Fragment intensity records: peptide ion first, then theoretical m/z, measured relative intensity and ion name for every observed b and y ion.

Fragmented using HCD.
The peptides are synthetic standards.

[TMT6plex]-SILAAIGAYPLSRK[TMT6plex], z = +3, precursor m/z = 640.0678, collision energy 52
> 310.208 2 = y(3)++
> 317.202 100 = b(1)
> 376.276 45 = y(1)
> 415.276 4 = y(5)++
> 430.286 68 = b(2)
> 496.808 1 = y(6)++
> 532.377 2 = y(2)
> 543.370 58 = b(3)
> 560.837 1 = y(8)++
> 614.407 68 = b(4)
> 619.409 2 = y(3)
> 685.445 49 = b(5)
> 798.529 6 = b(6)
> 829.546 7 = y(5)
> 855.550 8 = b(7)
> 926.587 2 = b(8)
> 992.609 1 = y(6)
> 1120.668 4 = y(8)
> 1233.752 1 = y(9)
> 1304.789 1 = y(10)

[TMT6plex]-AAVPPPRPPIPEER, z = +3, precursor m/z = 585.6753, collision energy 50
> 175.119 47 = y(1)
> 301.207 42 = b(1)
> 304.162 30 = y(2)
> 372.244 100 = b(2)
> 419.227 4 = y(7)++
> 459.790 4 = b(7)++
> 471.313 92 = b(3)
> 508.316 2 = b(8)++
> 530.257 16 = y(4)
> 568.366 2 = b(4)
> 594.330 2 = y(10)++
> 613.385 7 = b(10)++
> 642.857 1 = y(11)++
> 643.341 3 = y(5)
> 740.394 10 = y(6)
> 837.446 21 = y(7)

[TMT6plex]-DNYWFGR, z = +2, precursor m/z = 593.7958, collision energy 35
> 175.119 46 = y(1)
> 232.140 8 = y(2)
> 345.197 100 = b(1)
> 379.209 8 = y(3)
> 459.240 14 = b(2)
> 565.288 7 = y(4)
> 622.303 36 = b(3)
> 728.352 6 = y(5)
> 808.383 24 = b(4)
> 842.394 64 = y(6)
> 955.451 7 = b(5)
> 1012.473 7 = b(6)

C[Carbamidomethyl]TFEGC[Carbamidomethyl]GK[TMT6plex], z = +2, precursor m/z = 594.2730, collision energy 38
> 262.086 40 = b(2)
> 376.276 37 = y(1)
> 409.154 12 = b(3)
> 433.297 68 = y(2)
> 593.328 24 = y(3)
> 650.349 100 = y(4)
> 779.392 43 = y(5)
> 926.460 27 = y(6)

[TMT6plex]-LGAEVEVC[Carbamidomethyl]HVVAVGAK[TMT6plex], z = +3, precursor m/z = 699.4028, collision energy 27
> 343.254 3 = b(1)
> 376.276 14 = y(1)
> 447.313 15 = y(2)
> 504.334 75 = y(3)
> 585.337 4 = y(9)++
> 600.355 4 = b(4)
> 603.403 40 = y(4)
> 612.816 99 = b(9)++
> 634.871 3 = y(10)++
> 662.350 100 = b(10)++
> 674.440 52 = y(5)
> 711.884 59 = b(11)++
> 747.403 46 = b(12)++
> 748.926 4 = y(12)++
> 773.508 54 = y(6)
> 796.937 15 = b(13)++
> 825.448 5 = b(14)++
> 828.466 8 = b(6)
> 860.966 2 = b(15)++
> 872.577 10 = y(7)
> 927.535 7 = b(7)
> 1009.636 2 = y(8)
> 1087.566 10 = b(8)

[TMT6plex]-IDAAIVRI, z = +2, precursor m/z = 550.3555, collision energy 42
> 132.102 2 = y(1)
> 288.203 6 = y(2)
> 343.254 15 = b(1)
> 387.271 8 = y(3)
> 458.281 39 = b(2)
> 484.808 8 = b(7)++
> 500.355 2 = y(4)
> 571.393 3 = y(5)
> 600.355 100 = b(4)
> 642.430 44 = y(6)
> 713.440 58 = b(5)
> 757.457 19 = y(7)
> 812.508 12 = b(6)

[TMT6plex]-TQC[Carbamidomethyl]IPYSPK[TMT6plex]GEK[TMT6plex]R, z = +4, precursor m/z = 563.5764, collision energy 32
> 175.119 5 = y(1)
> 266.692 12 = y(2)++
> 331.218 2 = b(1)
> 391.589 2 = y(6)+++
> 459.276 16 = b(2)
> 507.305 30 = y(9)+++
> 586.879 7 = y(6)++
> 619.307 33 = b(3)
> 630.395 9 = y(7)++
> 641.029 4 = y(12)+++
> 693.062 7 = b(12)+++
> 711.927 12 = y(8)++
> 732.391 14 = b(4)
> 760.453 100 = y(9)++
> 860.461 7 = b(11)++

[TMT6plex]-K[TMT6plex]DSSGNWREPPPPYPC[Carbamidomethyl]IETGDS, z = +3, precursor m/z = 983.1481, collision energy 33
> 221.077 6 = y(2)
> 351.731 9 = b(2)++
> 379.146 7 = y(4)
> 508.189 3 = y(5)
> 524.295 5 = b(6)++
> 587.428 4 = b(1)
> 617.335 2 = b(7)++
> 621.273 2 = y(6)
> 695.386 12 = b(8)++
> 702.455 11 = b(2)
> 759.907 22 = b(9)++
> 808.433 24 = b(10)++
> 856.960 24 = b(11)++
> 878.356 19 = y(8)
> 905.486 19 = b(12)++
> 954.012 18 = b(13)++
> 1035.544 100 = b(14)++
> 1047.583 2 = b(6)
> 1084.070 1 = b(15)++
> 1138.472 2 = y(10)
> 1164.086 13 = b(16)++
> 1220.628 5 = b(17)++
> 1233.663 1 = b(7)
> 1235.525 6 = y(11)
> 1285.149 8 = b(18)++
> 1332.578 2 = y(12)
> 1429.630 2 = y(13)
> 1518.807 2 = b(9)

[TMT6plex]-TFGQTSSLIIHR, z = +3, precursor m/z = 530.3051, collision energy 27
> 175.119 31 = y(1)
> 213.135 6 = y(3)++
> 269.677 11 = y(4)++
> 312.178 25 = y(2)
> 326.219 17 = y(5)++
> 369.735 19 = y(6)++
> 413.251 27 = y(7)++
> 425.262 74 = y(3)
> 463.775 22 = y(8)++
> 478.286 15 = b(2)
> 535.308 29 = b(3)
> 538.346 100 = y(4)
> 556.315 7 = y(10)++
> 651.430 33 = y(5)
> 663.366 68 = b(4)
> 707.898 12 = b(11)++
> 738.462 56 = y(6)
> 764.414 23 = b(5)
> 825.494 38 = y(7)
> 851.446 6 = b(6)
> 926.542 13 = y(8)
> 938.478 15 = b(7)
> 1051.562 13 = b(8)

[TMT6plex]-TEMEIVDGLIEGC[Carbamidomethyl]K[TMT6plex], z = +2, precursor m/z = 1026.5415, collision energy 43
> 331.218 32 = b(1)
> 376.276 24 = y(1)
> 460.260 71 = b(2)
> 536.306 11 = y(2)
> 591.301 42 = b(3)
> 593.328 45 = y(3)
> 720.344 100 = b(4)
> 722.370 25 = y(4)
> 833.428 36 = b(5)
> 835.455 16 = y(5)
> 932.496 11 = b(6)
> 1005.560 15 = y(7)
> 1047.523 23 = b(7)
> 1104.544 13 = b(8)
> 1120.587 5 = y(8)
> 1217.629 6 = b(9)
> 1219.655 4 = y(9)

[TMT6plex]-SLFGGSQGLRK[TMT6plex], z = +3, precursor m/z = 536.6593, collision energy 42
> 266.692 3 = y(2)++
> 317.202 80 = b(1)
> 323.234 3 = y(3)++
> 351.745 9 = y(4)++
> 376.276 100 = y(1)
> 415.774 4 = y(5)++
> 430.286 83 = b(2)
> 459.290 3 = y(6)++
> 487.801 4 = y(7)++
> 516.312 13 = y(8)++
> 532.377 3 = y(2)
> 577.355 33 = b(3)
> 589.846 24 = y(9)++
> 616.851 6 = b(10)++
> 634.376 23 = b(4)
> 646.388 16 = y(10)++
> 691.398 44 = b(5)
> 778.430 17 = b(6)
> 830.541 1 = y(5)
> 906.488 4 = b(7)
> 917.573 1 = y(6)
> 963.510 9 = b(8)
> 974.594 3 = y(7)
> 1031.616 13 = y(8)
> 1076.594 4 = b(9)
> 1178.684 7 = y(9)

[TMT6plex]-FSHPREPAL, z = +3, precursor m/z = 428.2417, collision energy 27
> 132.102 27 = y(1)
> 203.139 3 = y(2)
> 300.192 3 = y(3)
> 301.168 18 = b(3)++
> 341.698 13 = y(6)++
> 377.239 5 = b(1)
> 427.745 8 = b(5)++
> 464.271 26 = b(2)
> 492.267 21 = b(6)++
> 540.793 13 = b(7)++
> 576.312 100 = b(8)++
> 585.336 6 = y(5)
> 601.330 15 = b(3)
> 682.388 44 = y(6)

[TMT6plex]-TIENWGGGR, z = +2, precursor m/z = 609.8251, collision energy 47
> 175.119 77 = y(1)
> 232.140 12 = y(2)
> 289.162 15 = y(3)
> 331.218 100 = b(1)
> 346.183 29 = y(4)
> 444.302 34 = b(2)
> 532.263 15 = y(5)
> 573.345 44 = b(3)
> 646.306 21 = y(6)
> 687.387 31 = b(4)
> 775.348 7 = y(7)
> 873.467 1 = b(5)
> 888.432 7 = y(8)
> 930.488 2 = b(6)

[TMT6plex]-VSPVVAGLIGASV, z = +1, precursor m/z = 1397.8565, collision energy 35
> 205.118 2 = y(2)
> 329.239 66 = b(1)
> 333.177 1 = y(4)
> 416.271 89 = b(2)
> 446.261 2 = y(5)
> 513.323 8 = b(3)
> 612.392 100 = b(4)
> 711.460 85 = b(5)
> 782.497 49 = b(6)
> 839.519 86 = b(7)
> 952.603 54 = b(8)
> 1065.687 14 = b(9)
> 1122.708 11 = b(10)
> 1193.745 3 = b(11)
> 1280.778 2 = b(12)